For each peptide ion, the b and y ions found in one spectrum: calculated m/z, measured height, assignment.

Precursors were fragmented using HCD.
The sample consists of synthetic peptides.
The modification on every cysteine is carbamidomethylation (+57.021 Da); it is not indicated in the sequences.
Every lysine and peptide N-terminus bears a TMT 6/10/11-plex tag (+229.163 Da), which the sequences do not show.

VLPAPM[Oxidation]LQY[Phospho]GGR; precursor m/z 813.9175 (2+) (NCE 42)
175.119 ... 1000 "y1"
232.140 ... 300 "y2"
289.162 ... 600 "y3"
329.239 ... 10000 "b1"
442.323 ... 4399 "b2"
532.192 ... 400 "y4"
539.375 ... 400 "b3"
610.413 ... 1400 "b4"
660.250 ... 100 "y5"
773.334 ... 500 "y6"

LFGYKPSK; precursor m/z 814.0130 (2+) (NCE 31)
343.254 ... 6099 "b1"
376.276 ... 4800 "y1"
459.313 ... 1000 "y4++"
463.308 ... 400 "y2"
490.323 ... 3899 "b2"
534.336 ... 1400 "b5++"
540.845 ... 500 "y5++"
547.344 ... 1801 "b3"
560.361 ... 10000 "y3"
569.355 ... 2000 "y6++"
626.379 ... 500 "b7++"
642.889 ... 4800 "y7++"
710.407 ... 1801 "b4"
917.618 ... 2200 "y4"
1067.665 ... 6499 "b5"
1080.682 ... 700 "y5"
1137.703 ... 4500 "y6"
1284.772 ... 5698 "y7"

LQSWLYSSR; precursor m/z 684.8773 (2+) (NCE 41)
175.119 ... 8198 "y1"
262.151 ... 1899 "y2"
343.254 ... 6699 "b1"
349.183 ... 1700 "y3"
471.313 ... 6099 "b2"
512.246 ... 2300 "y4"
558.345 ... 10000 "b3"
625.330 ... 1400 "y5"
744.424 ... 8999 "b4"
811.410 ... 1899 "y6"
857.508 ... 6602 "b5"
898.442 ... 2900 "y7"
1020.572 ... 1000 "b6"
1026.500 ... 3401 "y8"

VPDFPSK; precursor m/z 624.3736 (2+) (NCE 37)
329.239 ... 10000 "b1"
354.218 ... 200 "y4++"
376.276 ... 1801 "y1"
426.291 ... 100 "b2"
460.258 ... 300 "y6++"
463.308 ... 800 "y2"
541.318 ... 4199 "b3"
560.361 ... 7002 "y3"
688.387 ... 800 "b4"
707.429 ... 7100 "y4"
822.456 ... 800 "y5"
919.509 ... 8901 "y6"

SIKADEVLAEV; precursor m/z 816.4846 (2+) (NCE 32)
247.129 ... 200 "y2"
317.202 ... 300 "b1"
318.166 ... 200 "y3"
430.286 ... 300 "b2"
487.308 ... 4800 "b5++"
551.829 ... 4299 "b6++"
601.363 ... 7202 "b7++"
657.905 ... 10000 "b8++"
693.424 ... 9302 "b9++"
757.945 ... 8701 "b10++"
787.544 ... 200 "b3"
858.581 ... 100 "b4"
973.608 ... 200 "b5"
1102.651 ... 400 "b6"
1201.719 ... 600 "b7"
1314.803 ... 300 "b8"
1315.767 ... 200 "y10"
1385.840 ... 300 "b9"

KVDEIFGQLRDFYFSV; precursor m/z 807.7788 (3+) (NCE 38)
118.086 ... 600 "y1"
205.118 ... 2500 "y2"
294.218 ... 900 "b1++"
401.265 ... 10000 "b3++"
465.787 ... 6899 "b4++"
522.329 ... 2200 "b5++"
595.863 ... 1500 "b6++"
624.374 ... 900 "b7++"
688.403 ... 2200 "b8++"
744.945 ... 700 "b9++"
801.523 ... 900 "b3"
880.509 ... 2300 "b11++"
930.566 ... 700 "b4"
954.043 ... 900 "b12++"
1035.575 ... 2500 "b13++"
1109.109 ... 700 "b14++"
1231.611 ... 1600 "y10"
1378.679 ... 1400 "y11"